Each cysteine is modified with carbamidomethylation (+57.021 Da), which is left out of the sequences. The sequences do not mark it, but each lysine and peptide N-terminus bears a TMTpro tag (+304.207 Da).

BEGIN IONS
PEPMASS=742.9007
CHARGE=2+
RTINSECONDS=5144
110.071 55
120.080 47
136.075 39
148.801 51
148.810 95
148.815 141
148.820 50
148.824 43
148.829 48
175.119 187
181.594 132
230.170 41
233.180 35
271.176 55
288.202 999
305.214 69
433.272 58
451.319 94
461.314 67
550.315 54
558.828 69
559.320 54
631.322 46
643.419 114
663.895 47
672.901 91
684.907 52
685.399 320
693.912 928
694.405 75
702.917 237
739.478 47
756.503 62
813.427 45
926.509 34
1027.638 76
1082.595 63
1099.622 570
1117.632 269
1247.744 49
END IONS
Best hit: RLS[+79.9663]LPMDIR
Assignment confidence: 0.99
Calculated monoisotopic mass: 1483.7907 Da
Matched intensity: 58%
Bond coverage: 4 of 8
Protein's organism: Mus musculus
Measured neutral mass: 1483.787 Da
Residues whose order the peaks leave open: L2-L4, P5-D7
Fragment matches: 288.202 (y2), 693.912 (precursor-H3PO4²⁺), 1099.622 (b7-H3PO4), 175.119 (y1), 643.419 (b3-H3PO4), 305.214 (intact tag), 461.314 (b1), 756.503 (b4-H3PO4), 271.176 (y2-NH3), 550.315 (b7-H3PO4²⁺), 631.322 (y5), 813.427 (y7-H3PO4), 926.509 (y8-H3PO4)

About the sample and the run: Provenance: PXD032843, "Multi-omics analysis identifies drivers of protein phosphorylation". Derived from Mus musculus. The study asks which genetic factors drive protein phosphorylation across genetically diverse mice. Heart, kidney and liver from one male and one female mouse of each of 58 Collaborative Cross strains were profiled for proteins, phosphopeptides and transcripts. Phosphorylation QTL were mapped and mediation analysis identified kinases and other regulators. Each run is a TMT multiplex of many mice. Recorded for this sample: strain: Collaborative Cross strains (mixed in multiplex); material: heart; treatment: fasted 6 hours; extract: Fe-NTA phosphopeptide enrichment; multiplexed samples: male and female mice of 58 Collaborative Cross strains plus pooled reference. Digestion: trypsin. Fragmented by HCD.